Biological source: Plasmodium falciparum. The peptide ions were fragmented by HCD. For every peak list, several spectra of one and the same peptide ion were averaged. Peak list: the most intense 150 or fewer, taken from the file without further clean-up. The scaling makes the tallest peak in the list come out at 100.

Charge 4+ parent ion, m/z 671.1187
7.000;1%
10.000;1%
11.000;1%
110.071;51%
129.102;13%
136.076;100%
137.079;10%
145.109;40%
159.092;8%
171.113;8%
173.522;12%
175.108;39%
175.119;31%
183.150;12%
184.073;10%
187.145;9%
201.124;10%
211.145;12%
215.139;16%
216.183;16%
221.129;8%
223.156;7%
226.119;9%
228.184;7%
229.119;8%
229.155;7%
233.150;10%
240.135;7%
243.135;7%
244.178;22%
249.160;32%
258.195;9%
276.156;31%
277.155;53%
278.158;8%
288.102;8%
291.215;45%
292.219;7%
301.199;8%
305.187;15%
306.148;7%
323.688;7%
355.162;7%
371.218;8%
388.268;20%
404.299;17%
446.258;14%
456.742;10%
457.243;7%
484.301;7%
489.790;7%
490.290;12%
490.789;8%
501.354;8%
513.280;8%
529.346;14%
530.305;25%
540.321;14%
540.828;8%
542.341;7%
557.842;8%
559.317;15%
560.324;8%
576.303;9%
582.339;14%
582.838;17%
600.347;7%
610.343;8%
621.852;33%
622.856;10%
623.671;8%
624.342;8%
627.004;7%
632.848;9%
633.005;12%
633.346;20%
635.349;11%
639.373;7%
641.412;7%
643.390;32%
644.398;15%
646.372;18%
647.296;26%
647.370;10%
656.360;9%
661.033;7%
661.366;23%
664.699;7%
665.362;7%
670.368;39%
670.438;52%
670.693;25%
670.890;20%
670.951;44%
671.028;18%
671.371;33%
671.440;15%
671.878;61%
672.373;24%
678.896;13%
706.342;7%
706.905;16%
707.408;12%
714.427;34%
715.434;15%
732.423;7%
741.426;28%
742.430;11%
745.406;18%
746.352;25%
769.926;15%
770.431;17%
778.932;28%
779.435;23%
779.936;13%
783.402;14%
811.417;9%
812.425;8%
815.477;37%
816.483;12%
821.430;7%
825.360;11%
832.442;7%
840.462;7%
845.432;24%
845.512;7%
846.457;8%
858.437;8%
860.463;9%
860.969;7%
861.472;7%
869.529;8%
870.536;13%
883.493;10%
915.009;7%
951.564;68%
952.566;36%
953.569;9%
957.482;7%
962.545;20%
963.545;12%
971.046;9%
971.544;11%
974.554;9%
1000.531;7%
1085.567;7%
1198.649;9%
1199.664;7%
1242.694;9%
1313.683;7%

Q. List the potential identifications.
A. [iTRAQ4plex]-VPPRIDSGLYLGSGYFTAIQNLR - firm, 99%

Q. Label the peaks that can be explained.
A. 136.076 (immonium Y), 137.079 (immonium Y isotope), 145.109 (intact tag), 175.119 (y1), 216.183 (a1), 244.178 (b1), 446.258 (b7-H2O++), 513.280 (y4-NH3), 530.305 (y4), 540.321 (b9++), 540.828 (b9++ isotope), 621.852 (b10++), 643.390 (y5), 644.398 (y5 isotope), 706.905 (b12++), 707.408 (b12++ isotope), 714.427 (y6), 715.434 (y6 isotope), 769.926 (b14-H2O++), 770.431 (b14-H2O++ isotope), 778.932 (b14++), 779.435 (b14++ isotope), 779.936 (b14++ 2nd isotope), 815.477 (y7), 816.483 (y7 isotope), 860.463 (b15++), 860.969 (b15++ isotope), 861.472 (b15++ 2nd isotope), 962.545 (y8), 963.545 (y8 isotope), 1242.694 (b10)

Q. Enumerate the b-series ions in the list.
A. b1, b9, b10, b12, b14 and b15.

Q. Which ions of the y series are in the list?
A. y1, y4, y5, y6, y7 and y8.

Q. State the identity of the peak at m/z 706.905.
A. Ion: b12++. m/z: 706.905. Corresponds to the first 12 residues (VPPRIDSGLYLG), charge 2+.